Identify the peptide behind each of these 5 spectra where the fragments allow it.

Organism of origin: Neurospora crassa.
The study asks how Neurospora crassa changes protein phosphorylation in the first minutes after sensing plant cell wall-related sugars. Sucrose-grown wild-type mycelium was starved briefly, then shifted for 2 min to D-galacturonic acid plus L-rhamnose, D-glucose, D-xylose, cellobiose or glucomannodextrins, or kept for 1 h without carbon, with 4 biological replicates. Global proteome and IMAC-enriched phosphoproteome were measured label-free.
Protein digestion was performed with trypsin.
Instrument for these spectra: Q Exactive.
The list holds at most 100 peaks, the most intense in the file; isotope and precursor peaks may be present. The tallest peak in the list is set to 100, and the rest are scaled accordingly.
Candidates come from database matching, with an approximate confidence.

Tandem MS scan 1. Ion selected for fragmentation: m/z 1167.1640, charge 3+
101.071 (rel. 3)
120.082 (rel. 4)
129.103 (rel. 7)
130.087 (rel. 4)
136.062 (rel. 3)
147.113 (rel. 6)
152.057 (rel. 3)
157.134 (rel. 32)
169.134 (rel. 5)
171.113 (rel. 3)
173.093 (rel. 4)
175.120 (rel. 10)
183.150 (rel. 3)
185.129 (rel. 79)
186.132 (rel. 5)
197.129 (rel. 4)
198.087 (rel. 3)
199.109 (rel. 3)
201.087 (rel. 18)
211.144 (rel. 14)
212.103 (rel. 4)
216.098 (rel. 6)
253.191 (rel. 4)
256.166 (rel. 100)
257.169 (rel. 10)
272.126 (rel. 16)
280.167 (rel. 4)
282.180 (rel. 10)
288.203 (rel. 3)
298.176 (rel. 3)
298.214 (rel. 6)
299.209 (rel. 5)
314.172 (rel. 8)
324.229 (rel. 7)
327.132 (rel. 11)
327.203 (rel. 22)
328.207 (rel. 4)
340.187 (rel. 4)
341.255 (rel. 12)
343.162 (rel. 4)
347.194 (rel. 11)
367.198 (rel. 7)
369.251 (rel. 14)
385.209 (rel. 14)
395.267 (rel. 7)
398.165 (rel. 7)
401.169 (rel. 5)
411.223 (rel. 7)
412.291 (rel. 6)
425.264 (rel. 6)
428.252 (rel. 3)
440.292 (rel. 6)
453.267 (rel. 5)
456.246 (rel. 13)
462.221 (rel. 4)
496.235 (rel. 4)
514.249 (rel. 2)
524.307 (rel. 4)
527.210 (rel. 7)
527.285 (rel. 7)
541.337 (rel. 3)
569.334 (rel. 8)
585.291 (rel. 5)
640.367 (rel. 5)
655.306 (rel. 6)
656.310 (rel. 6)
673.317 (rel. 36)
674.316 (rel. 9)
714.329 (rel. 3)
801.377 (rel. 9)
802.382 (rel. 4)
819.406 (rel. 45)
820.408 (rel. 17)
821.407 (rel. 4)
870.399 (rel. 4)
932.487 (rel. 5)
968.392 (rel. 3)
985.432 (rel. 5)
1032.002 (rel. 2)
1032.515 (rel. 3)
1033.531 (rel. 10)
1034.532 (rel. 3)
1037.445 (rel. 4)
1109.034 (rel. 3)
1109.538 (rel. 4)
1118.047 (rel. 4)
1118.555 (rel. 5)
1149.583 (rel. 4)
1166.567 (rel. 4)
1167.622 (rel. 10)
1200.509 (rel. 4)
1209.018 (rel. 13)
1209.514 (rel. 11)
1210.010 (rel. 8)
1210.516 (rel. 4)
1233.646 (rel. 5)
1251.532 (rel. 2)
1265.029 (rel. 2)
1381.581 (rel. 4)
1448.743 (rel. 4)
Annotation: 147.113 is y(1), 347.194 is y(3), 462.221 is y(4), 673.317 is y(6), 801.377 is y(8), 185.129 is b(2), 256.166 is b(3), 369.251 is b(4), 440.292 is b(5), 569.334 is b(6), 640.367 is b(7), 129.103 is y(1)-H2O, 130.087 is y(1)-NH3, 655.306 is y(6)-H2O, 870.399 is y(9)-H3PO4, 985.432 is y(10)-H3PO4, 1251.532 is y(12)-H3PO4, 1209.018 is y(23)-H3PO4²⁺, 157.134 is a(2), 341.255 is a(4), 412.291 is a(5), 541.337 is a(6), 169.134 is PV-CO internal, 173.093 is AE-CO internal, 197.129 is PV internal, 198.087 is SQ-H2O internal, 201.087 is AE internal, 212.103 is PN internal, 216.098 is SQ internal, 272.126 is AEA internal, 280.167 is PVT-H2O internal, 298.176 is PVT internal, 298.214 is LAL internal, 314.172 is LAE internal, 327.132 is PND internal, 385.209 is ALAE internal, 398.165 is APND internal, 401.169 is AEAE internal, 514.249 is PVTES internal, 527.210 is PNDAE internal, 101.071 is Imm-Q, 186.132 is b(2) M+1, 257.169 is b(3) M+1, 656.310 is y(6)-H2O M+1, 674.316 is y(6) M+1, 802.382 is y(8) M+1, 1209.514 is y(23)-H3PO4²⁺ M+1, 1210.010 is y(23)-H3PO4²⁺ M+2, 1210.516 is y(23)-H3PO4²⁺ M+3
Plausible peptides:
* ALALAEAESQPVTESEAAHDEHEDS[Phospho]GAPNDAEK at M+1 | 0.99
Matched intensity: 63% | Protein: Uncharacterized protein (NCU01283, V5IMD1) | Residues the ladder does not order: A1-L2, E8-S25, G26-A27, P28-N29, A31-E32

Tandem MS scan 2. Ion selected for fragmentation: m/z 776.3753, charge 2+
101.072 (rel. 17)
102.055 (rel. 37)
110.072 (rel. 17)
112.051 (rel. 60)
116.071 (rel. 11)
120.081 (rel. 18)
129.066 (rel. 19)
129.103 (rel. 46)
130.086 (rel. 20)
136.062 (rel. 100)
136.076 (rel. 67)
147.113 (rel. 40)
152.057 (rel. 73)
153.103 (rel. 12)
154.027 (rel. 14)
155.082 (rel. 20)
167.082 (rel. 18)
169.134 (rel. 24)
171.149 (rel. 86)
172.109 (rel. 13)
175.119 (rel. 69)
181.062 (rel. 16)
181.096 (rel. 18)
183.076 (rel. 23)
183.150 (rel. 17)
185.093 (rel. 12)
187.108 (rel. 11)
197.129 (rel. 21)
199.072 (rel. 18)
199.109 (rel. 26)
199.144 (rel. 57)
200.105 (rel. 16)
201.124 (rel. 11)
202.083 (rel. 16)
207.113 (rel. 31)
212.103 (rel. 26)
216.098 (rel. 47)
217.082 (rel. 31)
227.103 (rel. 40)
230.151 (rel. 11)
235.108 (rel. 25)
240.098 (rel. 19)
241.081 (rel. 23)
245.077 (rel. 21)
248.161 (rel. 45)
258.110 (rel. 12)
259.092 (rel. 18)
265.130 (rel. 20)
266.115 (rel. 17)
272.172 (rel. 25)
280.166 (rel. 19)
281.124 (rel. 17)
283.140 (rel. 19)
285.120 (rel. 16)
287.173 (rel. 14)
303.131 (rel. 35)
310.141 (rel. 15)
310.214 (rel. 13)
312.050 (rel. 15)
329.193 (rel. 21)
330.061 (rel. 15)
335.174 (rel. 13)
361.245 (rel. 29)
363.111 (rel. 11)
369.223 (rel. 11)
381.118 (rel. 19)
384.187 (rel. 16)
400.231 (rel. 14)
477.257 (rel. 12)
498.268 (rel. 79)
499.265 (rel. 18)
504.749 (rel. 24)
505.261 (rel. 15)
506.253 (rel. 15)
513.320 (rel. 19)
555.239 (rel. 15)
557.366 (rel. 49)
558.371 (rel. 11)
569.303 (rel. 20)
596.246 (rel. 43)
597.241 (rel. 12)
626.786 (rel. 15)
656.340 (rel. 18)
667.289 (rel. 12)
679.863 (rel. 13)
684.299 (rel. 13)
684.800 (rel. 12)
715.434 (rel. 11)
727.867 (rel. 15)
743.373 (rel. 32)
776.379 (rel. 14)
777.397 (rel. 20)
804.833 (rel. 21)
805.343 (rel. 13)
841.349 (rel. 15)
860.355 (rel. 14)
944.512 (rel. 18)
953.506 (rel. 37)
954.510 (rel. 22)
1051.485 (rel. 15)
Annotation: 147.113 is y(1), 596.246 is y(5), 667.289 is y(6), 841.349 is y(8), 1051.485 is y(10), 626.786 is y(12)²⁺, 199.144 is b(2), 129.103 is y(1)-H2O, 130.086 is y(1)-NH3, 201.124 is y(2)-NH3, 287.173 is y(3)-H3PO4, 498.268 is y(5)-H3PO4, 569.303 is y(6)-H3PO4, 656.340 is y(7)-H3PO4, 743.373 is y(8)-H3PO4, 953.506 is y(10)-H3PO4, 477.257 is y(10)-H3PO4²⁺, 171.149 is a(2), 776.379 is precursor²⁺, 283.140 is APN internal, 285.120 is TNS-H2O internal, 303.131 is TNS internal, 954.510 is y(10)-H3PO4 M+1
Plausible peptides:
* VVTNSPLSSAPNS[Phospho]AK | 0.99
Matched intensity: 28% | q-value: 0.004 | Protein: Uncharacterized protein (NCU07192, Q1K5V2) | Residues the ladder does not order: N4-S5, P6-L7, P11-A14

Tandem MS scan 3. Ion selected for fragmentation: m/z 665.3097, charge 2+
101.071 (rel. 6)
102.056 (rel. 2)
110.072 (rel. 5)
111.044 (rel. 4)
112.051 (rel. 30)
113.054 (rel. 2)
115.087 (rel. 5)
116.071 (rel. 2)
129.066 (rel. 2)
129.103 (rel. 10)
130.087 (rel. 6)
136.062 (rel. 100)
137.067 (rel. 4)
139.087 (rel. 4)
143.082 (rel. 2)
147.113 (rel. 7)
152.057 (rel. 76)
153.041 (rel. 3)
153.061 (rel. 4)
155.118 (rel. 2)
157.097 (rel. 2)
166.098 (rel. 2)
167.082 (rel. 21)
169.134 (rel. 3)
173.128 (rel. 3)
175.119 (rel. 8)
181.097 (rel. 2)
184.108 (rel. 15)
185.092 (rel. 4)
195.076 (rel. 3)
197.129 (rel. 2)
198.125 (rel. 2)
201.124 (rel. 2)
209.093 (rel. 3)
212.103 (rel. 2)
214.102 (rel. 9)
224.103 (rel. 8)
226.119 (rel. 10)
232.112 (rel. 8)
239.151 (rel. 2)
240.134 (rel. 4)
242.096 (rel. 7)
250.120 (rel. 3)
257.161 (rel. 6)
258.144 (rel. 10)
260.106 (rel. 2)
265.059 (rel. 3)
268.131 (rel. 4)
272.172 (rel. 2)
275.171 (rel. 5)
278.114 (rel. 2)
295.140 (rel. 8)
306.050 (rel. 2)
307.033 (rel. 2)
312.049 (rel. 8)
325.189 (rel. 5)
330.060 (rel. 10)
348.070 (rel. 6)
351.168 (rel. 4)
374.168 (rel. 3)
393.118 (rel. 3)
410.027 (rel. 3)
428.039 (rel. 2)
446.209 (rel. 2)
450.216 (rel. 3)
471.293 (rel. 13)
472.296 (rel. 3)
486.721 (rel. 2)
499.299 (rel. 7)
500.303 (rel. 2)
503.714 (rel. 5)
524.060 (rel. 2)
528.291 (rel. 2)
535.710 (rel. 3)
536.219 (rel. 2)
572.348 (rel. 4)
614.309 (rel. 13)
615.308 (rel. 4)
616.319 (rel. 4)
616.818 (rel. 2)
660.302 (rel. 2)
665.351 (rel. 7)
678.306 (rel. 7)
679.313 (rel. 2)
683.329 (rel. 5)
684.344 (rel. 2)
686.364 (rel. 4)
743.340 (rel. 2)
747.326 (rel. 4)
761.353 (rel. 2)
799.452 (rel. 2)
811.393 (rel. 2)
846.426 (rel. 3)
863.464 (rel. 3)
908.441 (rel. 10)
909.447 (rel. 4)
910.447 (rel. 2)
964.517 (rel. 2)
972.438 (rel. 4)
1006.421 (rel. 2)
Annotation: 147.113 is y(1), 275.171 is y(2), 471.293 is y(4), 572.348 is y(5), 863.464 is y(7), 964.517 is y(8), 265.059 is b(2), 129.103 is y(1)-H2O, 130.087 is y(1)-NH3, 257.161 is y(2)-H2O, 258.144 is y(2)-NH3, 167.082 is b(2)-H3PO4, 268.131 is b(3)-H3PO4, 660.302 is b(6)-H3PO4, 761.353 is b(7)-H3PO4, 616.319 is precursor-H3PO4²⁺, 101.071 is Imm-Q, 472.296 is y(4) M+1, 616.818 is precursor-H3PO4²⁺ M+1
Plausible peptides:
* S[Phospho]PTTYQTPVQK | 0.85
* something else | 0.15
Matched intensity: 18% | Protein: Coronin (crn, Q7RXM4) | Residues the ladder does not order: S1-P2, Y5-Q6, P8-V9

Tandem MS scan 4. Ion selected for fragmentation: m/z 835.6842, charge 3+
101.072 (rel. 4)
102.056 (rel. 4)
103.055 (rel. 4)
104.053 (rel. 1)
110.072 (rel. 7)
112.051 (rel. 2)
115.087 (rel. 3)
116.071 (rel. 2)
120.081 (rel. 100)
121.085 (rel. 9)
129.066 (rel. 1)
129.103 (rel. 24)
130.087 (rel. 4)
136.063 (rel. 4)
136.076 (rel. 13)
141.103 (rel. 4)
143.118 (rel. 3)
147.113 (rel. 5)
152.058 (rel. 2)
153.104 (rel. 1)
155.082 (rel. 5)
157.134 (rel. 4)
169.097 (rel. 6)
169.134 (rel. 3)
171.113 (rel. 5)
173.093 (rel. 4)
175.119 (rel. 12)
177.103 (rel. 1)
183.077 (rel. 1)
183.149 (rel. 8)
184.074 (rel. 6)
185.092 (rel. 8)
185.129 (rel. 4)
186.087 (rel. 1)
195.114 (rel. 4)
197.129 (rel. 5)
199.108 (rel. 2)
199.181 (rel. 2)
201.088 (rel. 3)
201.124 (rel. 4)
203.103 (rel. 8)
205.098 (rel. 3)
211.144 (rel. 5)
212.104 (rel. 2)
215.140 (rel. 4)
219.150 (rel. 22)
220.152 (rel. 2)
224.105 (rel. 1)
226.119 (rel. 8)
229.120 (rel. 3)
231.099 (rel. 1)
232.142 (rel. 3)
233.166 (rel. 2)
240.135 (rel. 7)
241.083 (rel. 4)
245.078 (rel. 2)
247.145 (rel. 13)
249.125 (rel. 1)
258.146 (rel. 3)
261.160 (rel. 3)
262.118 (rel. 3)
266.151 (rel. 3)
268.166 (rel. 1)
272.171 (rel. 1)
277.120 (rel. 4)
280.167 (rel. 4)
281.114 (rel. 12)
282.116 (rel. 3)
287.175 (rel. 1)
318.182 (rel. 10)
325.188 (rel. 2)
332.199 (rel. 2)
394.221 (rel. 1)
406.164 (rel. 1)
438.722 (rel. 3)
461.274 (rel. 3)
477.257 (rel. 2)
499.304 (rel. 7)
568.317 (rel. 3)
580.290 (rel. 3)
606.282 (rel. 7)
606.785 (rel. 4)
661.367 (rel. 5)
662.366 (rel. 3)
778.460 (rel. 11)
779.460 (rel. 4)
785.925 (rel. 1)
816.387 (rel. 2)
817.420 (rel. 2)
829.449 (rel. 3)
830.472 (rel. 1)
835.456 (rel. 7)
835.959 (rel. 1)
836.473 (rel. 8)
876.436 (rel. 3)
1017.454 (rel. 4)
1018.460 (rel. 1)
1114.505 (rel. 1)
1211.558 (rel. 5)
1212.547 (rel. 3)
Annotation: 147.113 is y(1), 461.274 is y(4), 247.145 is b(2), 318.182 is b(3), 129.103 is y(1)-H2O, 130.087 is y(1)-NH3, 258.146 is y(2)-H2O, 1017.454 is y(9)-H3PO4, 1114.505 is y(10)-H3PO4, 1211.558 is y(11)-H3PO4, 606.282 is y(11)-H3PO4²⁺, 219.150 is a(2), 332.199 is ALF internal, 406.164 is FEE internal, 101.072 is Imm-Q, 102.056 is Imm-E, 120.081 is Imm-F, 121.085 is Imm-F M+1, 220.152 is a(2) M+1, 606.785 is y(11)-H3PO4²⁺ M+1, 1018.460 is y(9)-H3PO4 M+1
Plausible peptides:
* FVALFEEEDDPPS[Phospho]DQEDGKEK at M+1 | 0.90
Matched intensity: 43% | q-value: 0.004 | Protein: DNA-3-methyladenine glycosylase (NCU08938, Q1K6S4) | Residues the ladder does not order: F1-V2, L4-D17, G18-E20

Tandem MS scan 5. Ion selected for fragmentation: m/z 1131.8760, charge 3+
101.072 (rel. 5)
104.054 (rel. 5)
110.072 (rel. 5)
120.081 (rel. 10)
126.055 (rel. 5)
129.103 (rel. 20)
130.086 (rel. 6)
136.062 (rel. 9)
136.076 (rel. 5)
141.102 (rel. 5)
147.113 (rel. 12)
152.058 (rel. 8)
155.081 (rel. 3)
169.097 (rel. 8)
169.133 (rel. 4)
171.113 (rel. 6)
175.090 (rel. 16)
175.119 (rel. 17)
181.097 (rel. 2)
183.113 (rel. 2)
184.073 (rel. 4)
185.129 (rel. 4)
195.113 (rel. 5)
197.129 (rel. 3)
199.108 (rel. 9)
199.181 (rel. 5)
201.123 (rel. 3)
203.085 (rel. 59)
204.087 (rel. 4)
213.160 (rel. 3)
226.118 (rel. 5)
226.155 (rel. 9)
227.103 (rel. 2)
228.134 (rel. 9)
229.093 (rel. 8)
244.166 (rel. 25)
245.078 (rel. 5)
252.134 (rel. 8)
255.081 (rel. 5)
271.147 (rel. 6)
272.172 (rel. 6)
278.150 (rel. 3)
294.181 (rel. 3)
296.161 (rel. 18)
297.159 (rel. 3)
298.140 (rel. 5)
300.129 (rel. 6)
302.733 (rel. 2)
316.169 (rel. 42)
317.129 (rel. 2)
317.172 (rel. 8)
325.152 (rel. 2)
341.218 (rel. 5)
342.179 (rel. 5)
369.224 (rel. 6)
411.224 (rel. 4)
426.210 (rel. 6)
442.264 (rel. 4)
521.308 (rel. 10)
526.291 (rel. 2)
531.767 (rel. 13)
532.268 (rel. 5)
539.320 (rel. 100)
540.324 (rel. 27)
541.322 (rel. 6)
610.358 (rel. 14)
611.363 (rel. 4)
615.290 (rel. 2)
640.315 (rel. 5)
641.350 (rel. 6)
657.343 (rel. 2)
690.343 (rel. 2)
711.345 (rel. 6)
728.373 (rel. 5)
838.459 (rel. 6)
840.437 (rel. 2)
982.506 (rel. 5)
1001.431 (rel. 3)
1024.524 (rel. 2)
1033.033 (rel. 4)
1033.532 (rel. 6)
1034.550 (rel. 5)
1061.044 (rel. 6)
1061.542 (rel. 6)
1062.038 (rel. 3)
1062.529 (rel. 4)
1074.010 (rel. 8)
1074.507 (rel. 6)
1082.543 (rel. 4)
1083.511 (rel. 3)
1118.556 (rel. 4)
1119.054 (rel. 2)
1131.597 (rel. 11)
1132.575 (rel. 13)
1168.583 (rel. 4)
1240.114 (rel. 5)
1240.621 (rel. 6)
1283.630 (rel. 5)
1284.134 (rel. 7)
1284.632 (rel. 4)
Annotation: 147.113 is y(1), 244.166 is y(2), 442.264 is y(4), 539.320 is y(5), 610.358 is y(6), 838.459 is y(8), 203.085 is b(2), 316.169 is b(3), 657.343 is b(6), 728.373 is b(7), 129.103 is y(1)-H2O, 130.086 is y(1)-NH3, 226.155 is y(2)-H2O, 521.308 is y(5)-H2O, 411.224 is y(8)-NH3²⁺, 840.437 is y(16)-H3PO4²⁺, 1061.044 is y(21)-H3PO4²⁺, 1118.556 is y(22)-H3PO4²⁺, 1240.114 is y(25)-H3PO4²⁺, 1283.630 is y(26)-H3PO4²⁺, 640.315 is b(6)-NH3, 711.345 is b(7)-NH3, 175.090 is a(2), 141.102 is AP-CO internal, 169.097 is AP internal, 171.113 is VA internal, 181.097 is PT-H2O internal, 185.129 is AI internal, 195.113 is PP internal, 199.108 is PT internal, 228.134 is LN internal, 229.093 is NN internal, 278.150 is PPT-H2O internal, 296.161 is PPT internal, 300.129 is NNA internal, 341.218 is ILN internal, 342.179 is LNN internal, 104.054 is Imm-M, 204.087 is b(2) M+1, 317.172 is b(3) M+1, 540.324 is y(5) M+1, 541.322 is y(5) M+2, 611.363 is y(6) M+1, 1061.542 is y(21)-H3PO4²⁺ M+1, 1062.038 is y(21)-H3PO4²⁺ M+2, 1119.054 is y(22)-H3PO4²⁺ M+1, 1240.621 is y(25)-H3PO4²⁺ M+1, 1284.134 is y(26)-H3PO4²⁺ M+1, 1284.632 is y(26)-H3PO4²⁺ M+2
Plausible peptides:
* MAILNNASGSVDASPSVSRAST[Phospho]EEVEVAPPTPK at M+2 | 0.35
* MAILNNASGSVDASPSVSRAS[Phospho]TEEVEVAPPTPK at M+2 | 0.35
* MAILNNASGSVDASPSVS[Phospho]RASTEEVEVAPPTPK at M+2 | 0.20
These differ only in where the modification sits.
Protein: SNF2-family ATP dependent chromatin remodeling factor snf21 (crf3-1, Q7RYI6)